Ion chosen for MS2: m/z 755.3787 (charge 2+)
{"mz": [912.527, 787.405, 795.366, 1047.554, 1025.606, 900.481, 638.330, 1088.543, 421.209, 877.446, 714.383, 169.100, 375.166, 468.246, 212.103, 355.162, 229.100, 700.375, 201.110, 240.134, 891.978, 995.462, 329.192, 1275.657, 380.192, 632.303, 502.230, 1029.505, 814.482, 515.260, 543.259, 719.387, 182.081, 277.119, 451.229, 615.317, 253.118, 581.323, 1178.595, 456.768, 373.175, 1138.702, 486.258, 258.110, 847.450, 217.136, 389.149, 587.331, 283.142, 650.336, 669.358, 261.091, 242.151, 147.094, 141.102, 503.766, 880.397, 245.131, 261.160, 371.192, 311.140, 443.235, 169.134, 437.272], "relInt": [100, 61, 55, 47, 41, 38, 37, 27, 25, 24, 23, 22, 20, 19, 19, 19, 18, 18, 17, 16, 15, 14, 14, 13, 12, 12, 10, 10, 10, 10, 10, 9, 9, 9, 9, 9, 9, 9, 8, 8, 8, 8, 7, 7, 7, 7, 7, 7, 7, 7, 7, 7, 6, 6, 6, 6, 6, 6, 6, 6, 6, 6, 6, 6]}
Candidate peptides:
1. FSPMFLSSGLNPGR (0.99)
PTMs: none
Calculated mass: 1508.7446 Da
Intensity explained: 24%
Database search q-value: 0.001
Order not shown by the fragments: F1-S2, S8-L10, P12-R14
Labelled peaks:
329.192 → y3
443.235 → y4
638.330 → y12^2
700.375 → y7
787.405 → y8
900.481 → y9
1047.554 → y10
1178.595 → y11
1275.657 → y12

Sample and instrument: Organism(s): Arabidopsis thaliana. The peptides result from digestion with trypsin. Analysis was carried out on Q Exactive.